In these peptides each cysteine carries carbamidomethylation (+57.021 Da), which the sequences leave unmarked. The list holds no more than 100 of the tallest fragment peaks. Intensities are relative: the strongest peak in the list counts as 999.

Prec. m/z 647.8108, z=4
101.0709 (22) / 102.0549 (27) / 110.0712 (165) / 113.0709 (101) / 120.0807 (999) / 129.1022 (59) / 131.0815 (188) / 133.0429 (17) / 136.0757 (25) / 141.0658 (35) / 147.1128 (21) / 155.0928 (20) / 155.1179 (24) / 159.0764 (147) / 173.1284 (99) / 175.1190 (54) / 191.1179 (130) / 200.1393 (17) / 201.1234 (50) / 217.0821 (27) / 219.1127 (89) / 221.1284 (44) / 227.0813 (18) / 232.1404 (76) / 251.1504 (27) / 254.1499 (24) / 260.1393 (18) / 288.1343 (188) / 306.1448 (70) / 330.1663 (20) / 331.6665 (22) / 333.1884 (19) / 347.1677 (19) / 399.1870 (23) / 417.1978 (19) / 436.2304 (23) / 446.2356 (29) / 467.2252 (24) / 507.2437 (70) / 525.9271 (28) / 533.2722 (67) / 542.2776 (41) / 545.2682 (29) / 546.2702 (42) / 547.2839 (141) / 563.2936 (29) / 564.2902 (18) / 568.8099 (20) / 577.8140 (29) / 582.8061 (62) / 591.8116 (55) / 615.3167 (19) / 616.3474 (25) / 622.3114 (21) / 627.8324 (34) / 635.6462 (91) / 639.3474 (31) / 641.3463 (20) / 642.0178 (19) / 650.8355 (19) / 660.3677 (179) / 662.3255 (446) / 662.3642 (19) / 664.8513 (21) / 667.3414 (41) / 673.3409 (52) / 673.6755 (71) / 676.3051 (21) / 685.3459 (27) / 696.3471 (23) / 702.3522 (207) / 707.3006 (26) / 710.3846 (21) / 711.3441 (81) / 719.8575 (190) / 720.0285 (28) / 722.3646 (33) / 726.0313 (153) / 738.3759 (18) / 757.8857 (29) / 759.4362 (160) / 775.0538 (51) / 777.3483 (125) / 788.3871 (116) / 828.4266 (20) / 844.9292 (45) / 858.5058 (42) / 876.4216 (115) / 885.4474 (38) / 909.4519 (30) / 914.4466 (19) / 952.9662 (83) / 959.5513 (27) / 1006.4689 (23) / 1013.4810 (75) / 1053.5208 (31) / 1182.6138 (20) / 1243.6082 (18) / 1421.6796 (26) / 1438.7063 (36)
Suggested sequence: GTFASLSELH(+15.99)CDKLHVDPENFR
Posterior probability: 70%
Also possible: none close
Measured neutral mass: 2587.214 Da
Matched peaks:
175.1190: y1
436.2304: y3
662.3255: y5
331.6665: y5^2
777.3483: y6
876.4216: y7
1013.4810: y8
507.2437: y8^2
627.8324: y10^2
685.3459: y11^2
1006.4689: y16^2
159.0764: b2
306.1448: b3
141.0658: b2-18
288.1343: b3-18
131.0815: a2
173.1284: SL-28 internal
191.1179: FA-28 internal
201.1234: SL internal
217.0821: SE internal
219.1127: FA internal
251.1504: LH internal
330.1663: LSE internal
417.1978: SLSE internal
102.0549: immonium E
110.0712: immonium H
120.0807: immonium F
133.0429: immonium C(cam)

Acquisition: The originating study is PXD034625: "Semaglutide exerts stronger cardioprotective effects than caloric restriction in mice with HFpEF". The sample analysed here came from Mus musculus. Experimental condition: material: blood plasma. Proteins were digested with trypsin. Fragmented by HCD.